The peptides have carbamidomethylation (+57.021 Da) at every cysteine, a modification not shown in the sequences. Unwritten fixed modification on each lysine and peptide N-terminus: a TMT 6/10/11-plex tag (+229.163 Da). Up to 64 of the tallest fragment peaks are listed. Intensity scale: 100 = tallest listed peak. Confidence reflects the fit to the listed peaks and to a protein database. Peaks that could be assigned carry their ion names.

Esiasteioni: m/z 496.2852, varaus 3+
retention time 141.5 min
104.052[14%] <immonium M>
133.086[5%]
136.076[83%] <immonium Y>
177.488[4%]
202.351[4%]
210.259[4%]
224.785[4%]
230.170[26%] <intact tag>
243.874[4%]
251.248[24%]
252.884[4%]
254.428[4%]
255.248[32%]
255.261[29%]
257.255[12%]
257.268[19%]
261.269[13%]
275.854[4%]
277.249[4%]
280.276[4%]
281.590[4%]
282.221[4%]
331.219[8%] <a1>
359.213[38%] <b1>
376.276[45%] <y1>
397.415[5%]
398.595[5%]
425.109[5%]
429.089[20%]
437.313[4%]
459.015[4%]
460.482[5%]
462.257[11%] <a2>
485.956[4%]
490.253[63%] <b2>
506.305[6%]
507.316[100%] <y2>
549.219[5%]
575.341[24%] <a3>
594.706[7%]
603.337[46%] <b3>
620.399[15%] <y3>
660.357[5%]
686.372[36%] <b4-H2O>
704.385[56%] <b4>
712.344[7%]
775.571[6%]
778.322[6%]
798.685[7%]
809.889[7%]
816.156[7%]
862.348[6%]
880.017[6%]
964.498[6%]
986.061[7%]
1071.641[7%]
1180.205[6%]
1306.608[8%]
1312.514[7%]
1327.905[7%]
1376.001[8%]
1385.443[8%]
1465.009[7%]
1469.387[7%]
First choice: EMLTYIMK
Confidence: 0.99
Competing matches: none
PTMs: only the fixed ones
Calculated mass: 1485.8341 Da
Matched intensity: 59%
Backbone bonds with an ion: 7 of 7
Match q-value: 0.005
Observed mass: 1485.834 Da
Residues whose order the peaks leave open: none

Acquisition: The sample material stems from Cyprinodon variegatus. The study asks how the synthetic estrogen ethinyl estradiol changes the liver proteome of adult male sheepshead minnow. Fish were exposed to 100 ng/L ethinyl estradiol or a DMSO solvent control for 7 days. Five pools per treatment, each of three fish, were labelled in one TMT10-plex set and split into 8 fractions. Sample conditions: run type: fraction series; material: liver; sex: male; TMT mix: 5 ethinyl estradiol 100 ng/L pools and 5 solvent control (DMSO) pools; time: 7 days exposure. Enzyme: trypsin. Spectrometer: LTQ Orbitrap Elite.